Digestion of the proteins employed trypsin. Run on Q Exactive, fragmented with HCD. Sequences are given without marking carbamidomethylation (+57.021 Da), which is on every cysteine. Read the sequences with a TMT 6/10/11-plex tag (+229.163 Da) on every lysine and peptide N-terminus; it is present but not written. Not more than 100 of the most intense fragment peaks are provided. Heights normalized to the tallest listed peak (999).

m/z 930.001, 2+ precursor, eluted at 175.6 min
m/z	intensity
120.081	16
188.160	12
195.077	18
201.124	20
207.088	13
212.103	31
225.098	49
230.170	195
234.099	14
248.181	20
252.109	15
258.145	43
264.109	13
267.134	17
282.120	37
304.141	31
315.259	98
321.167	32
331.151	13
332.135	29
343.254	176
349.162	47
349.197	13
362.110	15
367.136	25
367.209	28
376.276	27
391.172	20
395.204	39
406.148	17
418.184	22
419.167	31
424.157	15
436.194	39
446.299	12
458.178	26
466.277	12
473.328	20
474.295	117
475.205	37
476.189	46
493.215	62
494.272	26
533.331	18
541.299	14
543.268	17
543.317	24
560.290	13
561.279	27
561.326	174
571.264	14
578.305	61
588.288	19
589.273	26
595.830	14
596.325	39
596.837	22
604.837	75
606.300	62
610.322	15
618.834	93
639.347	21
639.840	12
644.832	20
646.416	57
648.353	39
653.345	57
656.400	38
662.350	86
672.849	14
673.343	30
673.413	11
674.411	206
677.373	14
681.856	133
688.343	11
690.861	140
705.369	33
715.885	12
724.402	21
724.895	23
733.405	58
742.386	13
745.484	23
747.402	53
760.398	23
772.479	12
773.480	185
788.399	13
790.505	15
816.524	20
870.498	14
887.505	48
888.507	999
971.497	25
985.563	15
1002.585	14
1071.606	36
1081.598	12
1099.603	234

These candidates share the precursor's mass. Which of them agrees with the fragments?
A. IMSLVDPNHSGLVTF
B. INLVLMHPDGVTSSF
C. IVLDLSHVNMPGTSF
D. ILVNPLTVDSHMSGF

Chosen: A (IMSLVDPNHSGLVTF). In terms of matched b and y ions, the counts are 15 for A, 1 for B, 1 for C and 1 for D.

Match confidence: 99%
Peak identities: b6 (888.507) | b8 (1099.603) | b4 (674.411) | intact tag (230.170) | b5 (773.480) | b1 (343.254) | b3 (561.326) | b11++ (690.861) | b11-H2O++ (681.856) | b2 (474.295) | a1 (315.259) | b9++ (618.834) | b10++ (662.350) | PNHSG internal (493.215) | PNHSGL internal (606.300) | b10-H2O++ (653.345) | a4 (646.416) | b12++ (747.402) | HS internal (225.098) | PNH internal (349.162) | SGL internal (258.145) | HSGL internal (395.204) | PNHS internal (436.194) | b4-H2O (656.400) | HSG internal (282.120) | a8 (1071.606) | PN internal (212.103) | y9 (971.497) | b3-H2O (543.317) | a5 (745.484) | y7 (760.398) | SL internal (201.124) | a3 (533.331) | y2 (267.134) | immonium F (120.081) | b7 (985.563) | b9-NH3++ (610.322) | NH internal (252.109) | b6-H2O (870.498) | HSG-H2O internal (264.109) | y7-H2O (742.386) | HS-H2O internal (207.088) | a2 (446.299) | b8-H2O (1081.598)